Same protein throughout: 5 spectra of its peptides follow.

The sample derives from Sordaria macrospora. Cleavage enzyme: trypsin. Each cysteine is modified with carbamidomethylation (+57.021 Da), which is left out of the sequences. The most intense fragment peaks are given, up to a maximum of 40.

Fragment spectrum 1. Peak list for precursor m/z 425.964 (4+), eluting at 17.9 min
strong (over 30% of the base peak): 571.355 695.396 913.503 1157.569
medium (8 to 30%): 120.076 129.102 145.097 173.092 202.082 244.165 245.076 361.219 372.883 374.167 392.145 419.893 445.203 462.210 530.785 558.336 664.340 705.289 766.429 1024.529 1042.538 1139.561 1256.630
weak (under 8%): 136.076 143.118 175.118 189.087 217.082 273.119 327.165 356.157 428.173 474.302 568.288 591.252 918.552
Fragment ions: 244.165 y(2) +PK, 558.336 y(5) +GRT, 695.396 y(6) +H, 766.429 y(7) +A, 913.503 y(8) +F, 1042.538 y(9) +E, 1157.569 y(10) +D, 1256.630 y(11) +V, 664.340 y(12)++ +A, 173.092 b(2) +AT, 374.167 b(4) +SN, 445.203 b(5) +A, 129.102 y(1)-H2O, 1024.529 y(9)-H2O, 1139.561 y(10)-H2O, 356.157 b(4)-H2O, 428.173 b(5)-NH3, 145.097 a(2), 189.087 int TS, 202.082 int SN, 217.082 int DE-CO, 245.076 int DE, 273.119 int SNA, 392.145 int DEF
Best hit: ATSNAVDEFAHGRTPK [confident]

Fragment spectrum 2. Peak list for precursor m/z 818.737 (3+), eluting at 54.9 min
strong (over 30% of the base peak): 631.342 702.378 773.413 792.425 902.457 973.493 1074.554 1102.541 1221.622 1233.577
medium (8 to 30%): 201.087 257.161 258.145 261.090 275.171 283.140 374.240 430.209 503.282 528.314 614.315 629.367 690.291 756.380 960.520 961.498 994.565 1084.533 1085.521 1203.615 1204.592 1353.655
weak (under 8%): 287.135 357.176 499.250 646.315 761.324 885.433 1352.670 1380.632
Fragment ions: 275.171 y(2) +QK, 374.240 y(3) +V, 503.282 y(4) +E, 631.342 y(5) +Q, 702.378 y(6) +A, 773.413 y(7) +A, 902.457 y(8) +E, 973.493 y(9) +A, 1102.541 y(10) +E, 1233.577 y(11) +M, 1380.632 y(12) +F, 1084.533 y(19)++, 528.314 b(5), 629.367 b(6) +T, 792.425 b(7) +Y, 960.520 b(9) +PA, 1074.554 b(10) +N, 1221.622 b(11) +F, 1352.670 b(12) +M, 257.161 y(2)-H2O, 258.145 y(2)-NH3, 614.315 y(5)-NH3, 756.380 y(7)-NH3, 885.433 y(8)-NH3, 1085.521 y(10)-NH3, 1203.615 b(11)-H2O, 1204.592 b(11)-NH3, 201.087 int EA, 261.090 int ME, 283.140 int PAN, 287.135 int TGQ, 357.176 int QEV, 430.209 int PANF, 690.291 int PANFME
Best hit: KTGQLTYPANFMEAEAAQEVQK [confident]

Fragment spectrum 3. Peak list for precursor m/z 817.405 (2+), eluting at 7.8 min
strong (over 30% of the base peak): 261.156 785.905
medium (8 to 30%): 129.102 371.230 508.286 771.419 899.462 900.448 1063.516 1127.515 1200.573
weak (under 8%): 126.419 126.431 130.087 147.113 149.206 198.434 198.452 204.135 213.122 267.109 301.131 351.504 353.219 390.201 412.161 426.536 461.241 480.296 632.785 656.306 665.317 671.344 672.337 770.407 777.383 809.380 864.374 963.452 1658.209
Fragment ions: 147.113 y(1) +K, 204.135 y(2) +G, 261.156 y(3) +G, 390.201 y(4) +E, 461.241 y(5) +A, 864.374 y(8) +QQM(ox), 963.452 y(9) +V, 371.230 b(3) +KLE, 508.286 b(4) +H, 671.344 b(5) +Y, 770.407 b(6) +V, 129.102 y(1)-H2O, 130.087 y(1)-NH3, 899.462 y(9)-CH4SO, 353.219 b(3)-H2O, 480.296 a(4)
Best hit: KLEHYVQQM(ox)AEGGK [confident]

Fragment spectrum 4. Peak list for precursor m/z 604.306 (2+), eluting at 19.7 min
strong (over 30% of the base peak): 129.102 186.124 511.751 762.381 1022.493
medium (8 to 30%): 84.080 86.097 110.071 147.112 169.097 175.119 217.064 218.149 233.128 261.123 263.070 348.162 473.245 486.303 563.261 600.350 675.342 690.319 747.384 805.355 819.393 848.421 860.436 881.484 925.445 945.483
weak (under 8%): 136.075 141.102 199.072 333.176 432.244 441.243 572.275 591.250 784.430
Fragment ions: 147.112 y(1) +K, 218.149 y(2) +A, 333.176 y(3) +D, 432.244 y(4) +V, 675.342 y(6) +GW, 762.381 y(7) +S, 925.445 y(8) +Y, 1022.493 y(9) +P, 511.751 y(9)++, 186.124 b(2) +GK, 129.102 y(1)-H2O, 169.097 b(2)-NH3, 690.319 int PYSGWV, 84.080 Imm-K-NH3, 136.075 Imm-Y
Best hit: GKPYSGWVDAK [confident]

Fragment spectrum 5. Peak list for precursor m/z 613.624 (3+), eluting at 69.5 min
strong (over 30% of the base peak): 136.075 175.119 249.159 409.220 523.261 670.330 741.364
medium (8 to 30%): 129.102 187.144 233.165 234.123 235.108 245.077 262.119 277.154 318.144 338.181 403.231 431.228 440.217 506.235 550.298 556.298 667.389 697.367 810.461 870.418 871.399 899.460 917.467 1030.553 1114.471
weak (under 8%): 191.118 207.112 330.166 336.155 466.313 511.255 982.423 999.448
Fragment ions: 175.119 y(1) +R, 338.181 y(2) +Y, 409.220 y(3) +A, 523.261 y(4) +N, 670.330 y(5) +F, 741.364 y(6) +A, 999.448 y(8) +EE, 1114.471 y(9) +D, 277.154 b(2) +YL, 440.217 b(3) +Y, 511.255 b(4) +A, 506.235 y(4)-NH3, 982.423 y(8)-NH3, 249.159 a(2), 207.112 int YA-CO, 234.123 int FN-CO, 235.108 int YA, 245.077 int DE, 262.119 int FN, 318.144 int YAT-H2O, 330.166 int TLD, 336.155 int YAT, 136.075 Imm-Y
Best hit: YLYATLDEEAFNAYR [confident]
Probably mixed in: RIPVSNYSLLFFGAQK [z=3] - 403.231 y(4), 466.313 b(4), 550.298 y(5), 667.389 b(6), 697.367 y(6)

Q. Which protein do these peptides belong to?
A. Fatty acid synthase subunit alpha (SMACR_00841, A0A8S8ZM27).

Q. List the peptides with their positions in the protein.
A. KLEHYVQQMAEGGK (71-84), GKPYSGWVDAK (594-604), ATSNAVDEFAHGRTPK (873-888), YLYATLDEEAFNAYR (1188-1202), KTGQLTYPANFMEAEAAQEVQK (1255-1276).

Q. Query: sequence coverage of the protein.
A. 5% of the protein: 78 of 1420 residues.